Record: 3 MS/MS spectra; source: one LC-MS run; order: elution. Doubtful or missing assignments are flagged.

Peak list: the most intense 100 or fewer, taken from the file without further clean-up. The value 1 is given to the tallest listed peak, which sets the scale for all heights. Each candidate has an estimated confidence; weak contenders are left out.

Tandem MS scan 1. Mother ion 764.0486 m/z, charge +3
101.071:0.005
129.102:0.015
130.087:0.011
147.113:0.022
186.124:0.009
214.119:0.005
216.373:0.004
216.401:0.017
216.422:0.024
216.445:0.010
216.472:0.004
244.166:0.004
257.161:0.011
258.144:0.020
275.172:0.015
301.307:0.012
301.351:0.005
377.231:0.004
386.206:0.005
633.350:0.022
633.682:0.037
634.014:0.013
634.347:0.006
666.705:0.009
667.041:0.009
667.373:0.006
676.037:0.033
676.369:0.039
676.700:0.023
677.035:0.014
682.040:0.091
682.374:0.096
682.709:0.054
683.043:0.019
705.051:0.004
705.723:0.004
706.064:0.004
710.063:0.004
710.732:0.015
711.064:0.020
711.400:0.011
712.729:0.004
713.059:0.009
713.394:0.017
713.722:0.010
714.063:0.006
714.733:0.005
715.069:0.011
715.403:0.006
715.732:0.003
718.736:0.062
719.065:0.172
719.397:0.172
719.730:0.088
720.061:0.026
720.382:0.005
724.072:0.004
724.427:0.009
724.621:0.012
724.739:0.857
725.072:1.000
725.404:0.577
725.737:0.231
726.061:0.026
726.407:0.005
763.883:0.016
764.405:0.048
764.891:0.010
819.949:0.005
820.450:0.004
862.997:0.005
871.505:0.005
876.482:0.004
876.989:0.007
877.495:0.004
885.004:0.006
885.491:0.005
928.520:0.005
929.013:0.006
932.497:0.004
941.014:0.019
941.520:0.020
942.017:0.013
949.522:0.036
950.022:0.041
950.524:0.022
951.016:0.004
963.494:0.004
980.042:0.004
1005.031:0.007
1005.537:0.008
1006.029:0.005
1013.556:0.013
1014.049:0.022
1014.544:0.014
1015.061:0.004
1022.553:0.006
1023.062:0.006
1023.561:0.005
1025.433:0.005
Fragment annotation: -
Top candidate: unidentified

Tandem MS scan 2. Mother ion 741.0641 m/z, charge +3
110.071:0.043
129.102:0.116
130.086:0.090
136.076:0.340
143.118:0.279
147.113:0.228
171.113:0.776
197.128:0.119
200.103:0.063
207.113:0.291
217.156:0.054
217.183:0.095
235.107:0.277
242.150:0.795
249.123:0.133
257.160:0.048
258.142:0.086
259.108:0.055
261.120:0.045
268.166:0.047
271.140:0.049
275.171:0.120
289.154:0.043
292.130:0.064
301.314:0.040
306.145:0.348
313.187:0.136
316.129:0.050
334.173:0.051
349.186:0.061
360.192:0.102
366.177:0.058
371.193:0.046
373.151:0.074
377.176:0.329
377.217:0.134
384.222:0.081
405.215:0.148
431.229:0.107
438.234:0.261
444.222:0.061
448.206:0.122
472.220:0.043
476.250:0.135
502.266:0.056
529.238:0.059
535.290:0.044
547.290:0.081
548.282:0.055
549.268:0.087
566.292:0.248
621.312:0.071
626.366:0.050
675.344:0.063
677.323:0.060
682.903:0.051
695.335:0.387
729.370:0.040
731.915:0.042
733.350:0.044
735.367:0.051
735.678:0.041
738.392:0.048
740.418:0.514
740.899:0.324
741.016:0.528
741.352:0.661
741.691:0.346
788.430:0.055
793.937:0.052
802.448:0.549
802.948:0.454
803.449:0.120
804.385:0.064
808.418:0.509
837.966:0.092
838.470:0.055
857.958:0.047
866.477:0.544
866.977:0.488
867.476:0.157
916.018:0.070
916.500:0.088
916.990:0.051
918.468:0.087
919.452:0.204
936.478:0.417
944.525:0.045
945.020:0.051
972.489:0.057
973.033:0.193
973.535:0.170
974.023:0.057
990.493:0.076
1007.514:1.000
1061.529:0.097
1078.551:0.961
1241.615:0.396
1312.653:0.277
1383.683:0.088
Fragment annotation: 802.448 is y15^2, 866.477 is y17^2, 866.977 is y17^2 13C, 802.948 is y15^2 13C, 306.145 is a3, 147.113 is y1, 973.033 is y20^2, 973.535 is y20^2 13C, 867.476 is y17^2 13C2, 249.123 is a2, 803.449 is y15^2 13C2, 129.102 is y1-H2O, 837.966 is y16^2, 130.086 is y1-NH3, 373.151 is b4-H2O, 916.018 is y18^2, 529.238 is b6-H2O, 259.108 is b2-H2O, 838.470 is y16^2 13C, 793.937 is y15-NH3^2, 945.020 is y19^2 13C, 316.129 is b3-H2O, 857.958 is y17-NH3^2, 944.525 is y19^2, 472.220 is b5-H2O
Top candidate: EFGGVGAPPSPGVARREIEAPK (90%)
Mass error: +2.4 ppm | Bonds covered: 7 of 21
Probably co-isolated: VAAYAAQLEQYQK, charge 2, m/z 741.88; its peaks: 171.113 is b2, 242.150 is b3, 275.171 is y2, 405.215 is b4, 438.234 is y3, 476.250 is b5, 547.290 is b6, 566.292 is y4, 675.344 is b7, 695.335 is y5, 788.430 is b8, 808.418 is y6, 936.478 is y7, 1007.514 is y8, 1078.551 is y9, 1241.615 is y10, 1312.653 is y11, 1383.683 is y12

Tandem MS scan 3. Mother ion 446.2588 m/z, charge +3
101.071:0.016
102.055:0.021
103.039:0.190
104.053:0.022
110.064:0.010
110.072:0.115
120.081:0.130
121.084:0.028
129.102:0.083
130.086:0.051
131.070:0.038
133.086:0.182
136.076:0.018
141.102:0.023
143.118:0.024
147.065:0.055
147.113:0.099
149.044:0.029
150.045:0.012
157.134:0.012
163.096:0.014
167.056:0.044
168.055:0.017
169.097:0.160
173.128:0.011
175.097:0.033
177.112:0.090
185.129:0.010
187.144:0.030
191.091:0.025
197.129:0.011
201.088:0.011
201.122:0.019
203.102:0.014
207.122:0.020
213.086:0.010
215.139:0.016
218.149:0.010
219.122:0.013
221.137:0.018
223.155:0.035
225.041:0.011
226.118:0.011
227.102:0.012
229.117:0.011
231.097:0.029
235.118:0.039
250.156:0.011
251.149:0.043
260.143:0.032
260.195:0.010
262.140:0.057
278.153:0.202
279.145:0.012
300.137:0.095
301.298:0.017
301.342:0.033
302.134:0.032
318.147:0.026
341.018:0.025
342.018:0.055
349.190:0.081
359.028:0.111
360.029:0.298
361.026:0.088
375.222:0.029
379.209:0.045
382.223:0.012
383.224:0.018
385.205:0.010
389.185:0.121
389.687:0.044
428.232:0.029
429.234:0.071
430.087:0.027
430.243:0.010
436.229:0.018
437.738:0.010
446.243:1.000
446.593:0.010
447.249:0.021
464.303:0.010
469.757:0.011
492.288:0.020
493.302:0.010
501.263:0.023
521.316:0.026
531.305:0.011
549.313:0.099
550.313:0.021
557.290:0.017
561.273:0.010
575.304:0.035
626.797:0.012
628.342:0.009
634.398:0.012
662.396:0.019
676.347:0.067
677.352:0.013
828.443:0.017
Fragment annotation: -
Top candidate: no reliable match

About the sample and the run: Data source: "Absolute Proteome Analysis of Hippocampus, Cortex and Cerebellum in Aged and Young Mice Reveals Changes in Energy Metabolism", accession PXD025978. Species: Mus musculus. Recorded for this sample: strain: C57BL/10J; extract: SDS lysate, MED FASP LysC and trypsin digest. Protease used: trypsin. Note that the data were acquired on Q Exactive HF with HCD fragmentation.